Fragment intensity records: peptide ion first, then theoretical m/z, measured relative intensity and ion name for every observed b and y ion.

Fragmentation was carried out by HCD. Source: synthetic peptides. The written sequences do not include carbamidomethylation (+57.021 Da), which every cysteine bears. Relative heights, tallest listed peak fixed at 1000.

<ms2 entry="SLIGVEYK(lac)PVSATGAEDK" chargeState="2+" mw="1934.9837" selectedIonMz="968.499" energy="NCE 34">
<masses>147.113 201.123 262.140 314.207 371.229 391.182 462.219 470.297 519.241 587.801 599.340 620.289 691.326 762.403 778.358 877.426 974.479 1174.595 1337.658 1466.701 1565.769 1622.791 1735.875</masses>
<heights>33 188 33 54 128 30 26 40 102 14 29 155 89 16 241 33 1000 180 157 181 22 79 8</heights>
<annotation>"y1" "b2" "y2" "b3" "b4" "y3" "y4" "b5" "y5" "y11(2+)" "b6" "y6" "y7" "b7" "y8" "y9" "y10" "y11" "y12" "y13" "y14" "y15" "y16"</annotation>
</ms2>

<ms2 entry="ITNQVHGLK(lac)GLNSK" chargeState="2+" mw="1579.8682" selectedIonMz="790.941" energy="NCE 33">
<masses>147.113 215.139 234.145 329.182 348.188 457.241 461.272 513.291 518.293 556.309 562.825 617.351 683.875 693.368 718.409 734.399 750.389 831.493 863.473 888.515 1025.574 1063.589 1120.611 1124.642 1233.695 1252.701 1347.738 1366.744 1434.770 1467.791</masses>
<heights>200 158 314 98 349 291 57 163 347 126 22 32 266 134 220 285 146 123 130 625 1000 173 216 253 126 52 123 94 22 33</heights>
<annotation>"y1" "b2" "y2" "b3" "y3" "b4" "y4" "y9(2+)" "y5" "b5" "y10(2+)" "b11(2+)" "y12(2+)" "b6" "y6" "y13(2+)" "b7" "y7" "b8" "y8" "y9" "b9" "b10" "y10" "b11" "y11" "b12" "y12" "b13" "y13"</annotation>
</ms2>

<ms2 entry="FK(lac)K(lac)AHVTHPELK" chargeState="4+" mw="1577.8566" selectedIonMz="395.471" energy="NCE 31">
<masses>147.113 195.123 242.138 243.650 260.197 274.658 312.179 320.847 344.526 348.192 365.198 378.706 411.231 412.237 428.240 440.563 477.937 480.767 486.292 516.285 547.293 548.308 616.343 619.345 623.351 660.341 724.399 756.404 823.467 855.472 956.520</masses>
<heights>434 9 4 1000 295 6 44 19 8 142 223 79 204 130 66 78 223 41 304 170 243 90 33 21 44 61 67 50 9 31 76</heights>
<annotation>"y1" "y3(2+)" "y6(3+)" "y4(2+)" "y2" "b3(2+)" "y5(2+)" "y8(3+)" "y9(3+)" "b2" "b8(3+)" "b5(2+)" "y10(3+)" "y7(2+)" "b6(2+)" "b10(3+)" "y11(3+)" "y8(2+)" "y4" "y9(2+)" "b8(2+)" "b3" "y10(2+)" "b4" "y5" "b10(2+)" "y6" "b5" "y7" "b6" "b7"</annotation>
</ms2>

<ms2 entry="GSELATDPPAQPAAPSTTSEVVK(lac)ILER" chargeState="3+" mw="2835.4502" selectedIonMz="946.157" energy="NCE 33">
<masses>175.119 274.103 304.162 387.187 417.246 458.225 530.330 730.446 765.922 829.514 836.959 928.583 1057.625 1067.500 1082.086 1144.657 1245.705 1306.627 1530.837</masses>
<heights>1000 276 619 260 228 268 384 436 304 601 144 318 291 525 588 524 219 232 922</heights>
<annotation>"y1" "b3" "y2" "b4" "y3" "b5" "y4" "y5" "y13(2+)" "y6" "y15(2+)" "y7" "y8" "b11" "y20(2+)" "y9" "y10" "b14" "y13"</annotation>
</ms2>

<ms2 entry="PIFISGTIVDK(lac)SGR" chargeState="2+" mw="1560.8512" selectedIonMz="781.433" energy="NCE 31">
<masses>175.119 211.144 232.140 319.172 358.213 471.297 519.289 615.350 622.350 634.315 676.364 733.384 829.482 846.468 947.516 1004.537 1043.577 1091.569 1204.653 1243.693 1351.722</masses>
<heights>263 1000 66 75 720 79 349 13 168 65 63 280 8 72 115 273 7 406 119 7 120</heights>
<annotation>"y1" "b2" "y2" "y3" "b3" "b4" "y4" "b6" "b11(2+)" "y5" "y12(2+)" "y6" "b8" "y7" "y8" "y9" "b10" "y10" "y11" "b11" "y12"</annotation>
</ms2>

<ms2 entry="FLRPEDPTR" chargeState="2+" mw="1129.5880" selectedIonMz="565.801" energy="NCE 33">
<masses>175.119 261.160 373.219 417.261 488.246 643.356 714.342 758.383 956.484</masses>
<heights>233 69 1000 90 16 37 157 876 17</heights>
<annotation>"y1" "b2" "y3" "b3" "y4" "b5" "y6" "b6" "b8"</annotation>
</ms2>

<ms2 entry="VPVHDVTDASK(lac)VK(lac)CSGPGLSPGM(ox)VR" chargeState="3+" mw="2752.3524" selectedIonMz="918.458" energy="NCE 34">
<masses>175.119 197.128 274.187 288.152 433.256 465.247 537.274 548.283 575.297 647.351 662.329 748.399 766.882 775.413 832.435 863.426 912.943 929.487 934.463 986.509 1021.495 1054.012 1073.541 1221.611 1320.679 1520.796</masses>
<heights>526 153 180 298 157 163 368 254 926 175 1000 85 176 94 136 419 87 650 651 437 372 120 430 617 712 184</heights>
<annotation>"y1" "b2" "y2" "y5(2+)" "b4" "y9(2+)" "y11(2+)" "b5" "y5" "b6" "y6" "b7" "y14(2+)" "y7" "y8" "b8" "b16(2+)" "y9" "b9" "y10" "b10" "y19(2+)" "y11" "b11" "b12" "b13"</annotation>
</ms2>